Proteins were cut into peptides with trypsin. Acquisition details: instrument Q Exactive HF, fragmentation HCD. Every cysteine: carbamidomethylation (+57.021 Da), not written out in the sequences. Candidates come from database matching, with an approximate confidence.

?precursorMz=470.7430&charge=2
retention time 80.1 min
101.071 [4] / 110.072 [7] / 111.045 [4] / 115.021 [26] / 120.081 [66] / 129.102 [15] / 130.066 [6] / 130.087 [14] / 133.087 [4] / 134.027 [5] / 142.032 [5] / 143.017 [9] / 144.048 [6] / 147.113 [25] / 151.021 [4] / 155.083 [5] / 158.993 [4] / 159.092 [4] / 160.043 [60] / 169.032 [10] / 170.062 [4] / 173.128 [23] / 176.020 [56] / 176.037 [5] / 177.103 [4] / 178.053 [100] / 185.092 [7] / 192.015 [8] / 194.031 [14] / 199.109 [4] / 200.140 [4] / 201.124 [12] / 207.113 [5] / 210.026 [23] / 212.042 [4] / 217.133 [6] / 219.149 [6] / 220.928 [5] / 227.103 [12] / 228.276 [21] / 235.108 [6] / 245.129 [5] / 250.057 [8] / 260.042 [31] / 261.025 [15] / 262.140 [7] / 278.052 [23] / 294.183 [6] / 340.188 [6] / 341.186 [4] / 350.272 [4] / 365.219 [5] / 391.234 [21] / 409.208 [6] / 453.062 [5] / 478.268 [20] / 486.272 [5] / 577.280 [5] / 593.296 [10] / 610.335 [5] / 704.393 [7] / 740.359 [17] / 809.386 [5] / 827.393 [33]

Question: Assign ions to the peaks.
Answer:
y1 147.113
y2 294.183
y3 391.234
y4 478.268
y5 593.296
y6 740.359
y7 827.393
b2 201.124
y1-H2O 129.102
y1-NH3 130.087
y7-H2O 809.386
a2 173.128
F immonium 120.081

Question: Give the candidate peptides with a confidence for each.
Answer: LSFDSPFK
Reliability: confident
Close rivals: n/a